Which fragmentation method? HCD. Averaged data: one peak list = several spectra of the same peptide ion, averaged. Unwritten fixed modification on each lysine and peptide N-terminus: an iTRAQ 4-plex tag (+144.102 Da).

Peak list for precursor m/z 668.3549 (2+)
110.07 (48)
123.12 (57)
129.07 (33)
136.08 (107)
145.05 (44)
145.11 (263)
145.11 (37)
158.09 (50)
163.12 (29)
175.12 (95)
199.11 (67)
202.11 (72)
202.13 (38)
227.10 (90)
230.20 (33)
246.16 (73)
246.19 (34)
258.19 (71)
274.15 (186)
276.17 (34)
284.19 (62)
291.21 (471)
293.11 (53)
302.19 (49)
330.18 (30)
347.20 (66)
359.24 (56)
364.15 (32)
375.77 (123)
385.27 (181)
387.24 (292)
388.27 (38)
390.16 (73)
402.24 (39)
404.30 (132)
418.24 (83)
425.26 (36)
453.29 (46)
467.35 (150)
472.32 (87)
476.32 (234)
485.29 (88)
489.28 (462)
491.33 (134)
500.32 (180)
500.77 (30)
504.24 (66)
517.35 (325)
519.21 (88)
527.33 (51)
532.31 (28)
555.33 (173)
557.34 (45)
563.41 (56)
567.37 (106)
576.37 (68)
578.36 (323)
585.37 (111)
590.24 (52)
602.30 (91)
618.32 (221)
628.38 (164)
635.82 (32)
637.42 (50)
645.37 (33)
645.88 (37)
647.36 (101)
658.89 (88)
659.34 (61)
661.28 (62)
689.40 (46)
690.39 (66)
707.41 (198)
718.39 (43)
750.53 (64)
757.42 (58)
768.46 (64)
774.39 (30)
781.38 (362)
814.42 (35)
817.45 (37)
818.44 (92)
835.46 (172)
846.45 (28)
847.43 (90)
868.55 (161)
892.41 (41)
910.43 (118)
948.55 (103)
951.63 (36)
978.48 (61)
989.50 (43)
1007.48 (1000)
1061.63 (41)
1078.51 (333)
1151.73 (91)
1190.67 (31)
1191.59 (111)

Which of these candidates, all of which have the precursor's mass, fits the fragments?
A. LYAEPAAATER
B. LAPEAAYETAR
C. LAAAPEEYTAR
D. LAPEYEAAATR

The answer is D.

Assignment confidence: firm, 99%
Peak labels:
- Y immonium, 136.08
- tag ion, 145.11
- y1-NH3, 158.09
- y1, 175.12
- a1, 230.20
- b1, 258.19
- y2, 276.17
- y3-NH3, 330.18
- y3, 347.20
- internal YEA, 364.15
- internal PEY, 390.16
- y4, 418.24
- y5, 489.28
- y9(2+), 504.24
- internal PEYE, 519.21
- a4, 527.33
- b4, 555.33
- internal PEYEA, 590.24
- y6, 618.32
- precursor-H2O(2+), 659.34
- internal PEYEAA, 661.28
- a5, 690.39
- b5, 718.39
- y7, 781.38
- b6, 847.43
- y8-H2O, 892.41
- y8, 910.43
- b8, 989.50
- y9, 1007.48
- y10, 1078.51